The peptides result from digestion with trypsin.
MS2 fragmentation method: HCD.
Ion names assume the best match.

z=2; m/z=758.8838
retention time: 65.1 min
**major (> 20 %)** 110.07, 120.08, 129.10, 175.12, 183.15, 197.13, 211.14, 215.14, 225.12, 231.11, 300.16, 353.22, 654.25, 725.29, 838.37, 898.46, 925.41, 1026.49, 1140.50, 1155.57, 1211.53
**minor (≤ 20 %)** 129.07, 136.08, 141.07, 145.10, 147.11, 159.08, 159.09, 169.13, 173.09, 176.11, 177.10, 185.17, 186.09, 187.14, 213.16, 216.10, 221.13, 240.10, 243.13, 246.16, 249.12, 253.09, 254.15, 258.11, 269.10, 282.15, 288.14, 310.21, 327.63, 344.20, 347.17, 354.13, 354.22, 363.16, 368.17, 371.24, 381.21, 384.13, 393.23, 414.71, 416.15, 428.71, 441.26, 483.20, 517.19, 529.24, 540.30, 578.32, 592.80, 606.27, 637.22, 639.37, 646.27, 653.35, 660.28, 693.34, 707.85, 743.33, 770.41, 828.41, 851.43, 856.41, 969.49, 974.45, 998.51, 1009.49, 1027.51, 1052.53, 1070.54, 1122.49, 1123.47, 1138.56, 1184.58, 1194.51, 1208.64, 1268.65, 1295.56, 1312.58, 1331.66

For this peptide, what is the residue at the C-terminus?
Arginine (R)

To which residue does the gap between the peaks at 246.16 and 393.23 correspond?
Spacing 147.07 -> phenylalanine (F), residue mass 147.07.

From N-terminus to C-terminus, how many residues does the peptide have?
Length: 12 residues.

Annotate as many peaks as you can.
120.08: F immonium; 175.12: y1+; 221.13: a2+; 231.11: b2-H2O+; 246.16: y2+; 249.12: b2+; 344.20: b3-H2O+; 393.23: y3+; 540.30: y4+; 639.37: y5+; 770.41: y6+; 898.46: y7+; 1155.57: y9+; 1268.65: y10+

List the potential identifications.
FTLEQQMVFFAR
Chance of being right: 0.95

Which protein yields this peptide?
Peptidase S9 prolyl oligopeptidase catalytic domain-containing protein (CFC21_096736, A0A9R1LT17), residues 686 to 697; the same sequence is also encoded elsewhere (other genes: 3).